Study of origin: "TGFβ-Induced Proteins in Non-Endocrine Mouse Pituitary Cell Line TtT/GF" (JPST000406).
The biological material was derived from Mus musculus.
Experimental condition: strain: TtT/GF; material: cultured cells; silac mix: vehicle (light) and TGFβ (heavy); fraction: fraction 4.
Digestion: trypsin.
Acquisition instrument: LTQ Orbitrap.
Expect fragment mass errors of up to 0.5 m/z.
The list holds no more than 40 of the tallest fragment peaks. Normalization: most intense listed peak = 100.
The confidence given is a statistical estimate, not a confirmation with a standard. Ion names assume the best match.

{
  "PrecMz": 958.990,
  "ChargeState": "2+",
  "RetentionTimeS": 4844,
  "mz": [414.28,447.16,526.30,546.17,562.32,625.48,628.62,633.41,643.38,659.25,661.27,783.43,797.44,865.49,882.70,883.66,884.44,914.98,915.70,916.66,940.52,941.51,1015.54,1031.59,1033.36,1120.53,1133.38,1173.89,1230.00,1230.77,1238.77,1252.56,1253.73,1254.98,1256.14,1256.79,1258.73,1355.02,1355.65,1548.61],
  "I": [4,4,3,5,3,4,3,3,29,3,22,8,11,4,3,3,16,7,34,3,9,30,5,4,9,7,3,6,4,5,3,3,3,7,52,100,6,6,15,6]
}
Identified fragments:
- y7, 797.44
- y8, 884.44
- y9, 1031.59
- y11, 1256.79
- y12, 1355.65
- b5, 562.32
- b6, 661.27
- b9, 1033.36
- b10, 1120.53
- b14, 1548.61
- y11-H2O, 1238.77
- b6-H2O, 643.38
- b9-H2O, 1015.54
- a6, 633.41
Proposed sequence: FLATEVPQFSPSLMSEK[Label:13C(6)] (0.90)
Molecular formula: C81[13C]6H135N19O27S
Calculated monoisotopic mass: 1915.9697 Da
Share of listed intensity explained: 51%
Bonds covered: 6 of 16
Residues whose order the peaks leave open: F1-E5, P7-Q8, P11-M14, S15-K17